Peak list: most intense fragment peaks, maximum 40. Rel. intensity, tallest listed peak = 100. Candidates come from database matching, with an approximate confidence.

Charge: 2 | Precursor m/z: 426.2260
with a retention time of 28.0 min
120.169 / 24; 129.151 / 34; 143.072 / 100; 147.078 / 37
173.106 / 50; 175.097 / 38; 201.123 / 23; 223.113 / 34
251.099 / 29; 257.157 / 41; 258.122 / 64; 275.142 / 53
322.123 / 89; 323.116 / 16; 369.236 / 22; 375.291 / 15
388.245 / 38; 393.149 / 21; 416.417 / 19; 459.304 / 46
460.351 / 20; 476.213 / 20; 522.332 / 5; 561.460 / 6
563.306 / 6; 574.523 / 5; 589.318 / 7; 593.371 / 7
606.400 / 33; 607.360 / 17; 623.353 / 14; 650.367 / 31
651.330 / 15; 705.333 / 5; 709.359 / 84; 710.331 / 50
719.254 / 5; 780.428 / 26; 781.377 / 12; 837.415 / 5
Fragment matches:
y2-H2O+ 257.157
y3+ 388.245
b4+ 393.149
y4+ 459.304
y5-NH3+ 589.318
b7+ 705.333
y6+ 709.359
y7+ 780.428
Best match: AACFAIQK (0.90)
Measured neutral mass: 850.437 Da

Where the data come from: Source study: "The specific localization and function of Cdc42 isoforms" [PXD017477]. Taxon: Homo sapiens. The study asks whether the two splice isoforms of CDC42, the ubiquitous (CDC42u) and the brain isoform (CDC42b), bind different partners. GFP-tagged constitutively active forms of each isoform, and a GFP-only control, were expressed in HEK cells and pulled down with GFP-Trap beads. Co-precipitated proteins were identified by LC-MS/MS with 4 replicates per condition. Sample details: strain: HEK; material: cell lysate; extract: GFP-Trap immunoprecipitation, on-bead trypsin/LysC digest; time: 2 days after transfection. Digestion of the proteins employed trypsin. The instrument in this experiment was Orbitrap Fusion; ions were fragmented by HCD.